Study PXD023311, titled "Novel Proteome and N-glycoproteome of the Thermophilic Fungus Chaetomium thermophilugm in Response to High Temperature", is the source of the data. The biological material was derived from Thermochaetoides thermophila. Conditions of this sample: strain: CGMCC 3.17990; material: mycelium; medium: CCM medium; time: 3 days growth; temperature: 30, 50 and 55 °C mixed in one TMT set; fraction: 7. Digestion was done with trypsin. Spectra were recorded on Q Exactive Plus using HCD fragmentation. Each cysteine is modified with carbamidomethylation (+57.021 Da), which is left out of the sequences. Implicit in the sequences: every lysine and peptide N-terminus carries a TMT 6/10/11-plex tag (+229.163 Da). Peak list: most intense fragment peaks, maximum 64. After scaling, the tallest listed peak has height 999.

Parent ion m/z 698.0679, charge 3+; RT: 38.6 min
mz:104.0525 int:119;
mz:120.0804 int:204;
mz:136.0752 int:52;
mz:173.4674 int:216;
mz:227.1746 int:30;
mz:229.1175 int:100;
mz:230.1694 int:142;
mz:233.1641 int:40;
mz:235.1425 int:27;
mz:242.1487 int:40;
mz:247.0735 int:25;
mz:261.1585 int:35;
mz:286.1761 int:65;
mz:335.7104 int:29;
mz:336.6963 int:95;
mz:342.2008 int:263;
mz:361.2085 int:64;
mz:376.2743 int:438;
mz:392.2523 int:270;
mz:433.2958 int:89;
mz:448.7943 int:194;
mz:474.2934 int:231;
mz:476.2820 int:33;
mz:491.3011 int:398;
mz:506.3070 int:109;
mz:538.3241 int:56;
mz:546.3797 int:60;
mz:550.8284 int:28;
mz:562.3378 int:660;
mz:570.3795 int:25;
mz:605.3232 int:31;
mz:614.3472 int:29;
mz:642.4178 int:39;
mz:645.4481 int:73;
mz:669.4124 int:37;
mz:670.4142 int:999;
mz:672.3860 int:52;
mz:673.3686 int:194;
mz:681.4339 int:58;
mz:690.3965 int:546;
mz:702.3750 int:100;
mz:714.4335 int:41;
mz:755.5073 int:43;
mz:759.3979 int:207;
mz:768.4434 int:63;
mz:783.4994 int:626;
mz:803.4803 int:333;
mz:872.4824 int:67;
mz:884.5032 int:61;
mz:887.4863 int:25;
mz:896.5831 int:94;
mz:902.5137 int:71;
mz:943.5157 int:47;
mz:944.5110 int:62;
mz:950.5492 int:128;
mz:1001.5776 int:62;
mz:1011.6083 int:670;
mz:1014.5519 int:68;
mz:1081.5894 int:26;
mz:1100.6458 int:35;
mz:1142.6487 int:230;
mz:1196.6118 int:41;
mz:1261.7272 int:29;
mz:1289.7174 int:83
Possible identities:
1) MLPVILDMFLQADK [99%]
Modifications: only the fixed ones; Formula: C91[13C]8H164N18[15N]2O24S2; Error: -2.8 ppm; Explained intensity: 75%; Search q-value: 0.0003; Measured neutral mass: 2091.182 Da
Labelled peaks:
104.0525,imm. M
120.0804,imm. F
227.1746,IL internal
229.1175,LD internal
230.1694,intact tag
233.1641,FL-CO internal
242.1487,LQ internal
247.0735,DM internal
261.1585,FL internal
336.6963,y4-H2O 2+
342.2008,ILD internal
361.2085,b1
376.2743,y1
474.2934,b2
491.3011,y2
538.3241,PVILD internal
562.3378,y3
642.4178,a4
670.4142,b4
672.3860,y4-H2O
673.3686,y4-NH3
690.3965,y4
755.5073,a5
783.4994,b5
803.4803,y5
896.5831,b6
950.5492,y6
1011.6083,b7
1081.5894,y7
1142.6487,b8
1196.6118,y8
1261.7272,a9
1289.7174,b9